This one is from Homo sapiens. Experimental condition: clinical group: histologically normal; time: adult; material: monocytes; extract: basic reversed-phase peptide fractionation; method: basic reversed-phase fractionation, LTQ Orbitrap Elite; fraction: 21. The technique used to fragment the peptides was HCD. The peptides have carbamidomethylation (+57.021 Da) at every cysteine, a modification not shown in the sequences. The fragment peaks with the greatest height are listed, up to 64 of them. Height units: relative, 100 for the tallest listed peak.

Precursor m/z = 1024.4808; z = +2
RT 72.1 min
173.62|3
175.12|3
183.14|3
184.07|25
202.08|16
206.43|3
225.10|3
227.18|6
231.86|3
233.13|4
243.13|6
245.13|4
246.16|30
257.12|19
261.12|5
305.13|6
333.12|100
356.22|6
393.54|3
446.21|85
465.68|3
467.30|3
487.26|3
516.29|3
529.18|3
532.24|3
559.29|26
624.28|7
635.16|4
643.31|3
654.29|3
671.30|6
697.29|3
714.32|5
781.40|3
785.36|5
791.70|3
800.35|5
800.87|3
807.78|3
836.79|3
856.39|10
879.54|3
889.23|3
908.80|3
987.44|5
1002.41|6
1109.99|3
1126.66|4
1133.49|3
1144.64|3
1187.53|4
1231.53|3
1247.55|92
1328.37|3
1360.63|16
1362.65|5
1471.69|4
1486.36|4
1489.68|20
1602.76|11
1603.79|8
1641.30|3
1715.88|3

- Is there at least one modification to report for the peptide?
  Affirmative: carbamylation on the N-terminus.

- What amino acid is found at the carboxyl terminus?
  That is arginine (R).

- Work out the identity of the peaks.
  175.12	y1
246.16	y2
714.32	y6
785.36	y7
856.39	y8
987.44	y9
1247.55	y11
624.28	y11++
1360.63	y12
1489.68	y13
1602.76	y14
202.08	b2
333.12	b3
446.21	b4
559.29	b5
800.87	b14++
697.29	y6-NH3
184.07	b2-H2O
305.13	a3
227.18	internal-LL
233.13	internal-PY-CO
243.13	internal-LE
245.13	internal-ML
261.12	internal-PY
356.22	internal-LLE
487.26	internal-MLLE
671.30	internal-PYMAAH

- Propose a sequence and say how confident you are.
  (carb)-SAMLLEIPYMAAHESDAR
Assignment confidence: confident, 99%

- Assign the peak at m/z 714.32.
  The ion at m/z 714.32 is y6, corresponding to the last 6 residues (HESDAR), charge 1+.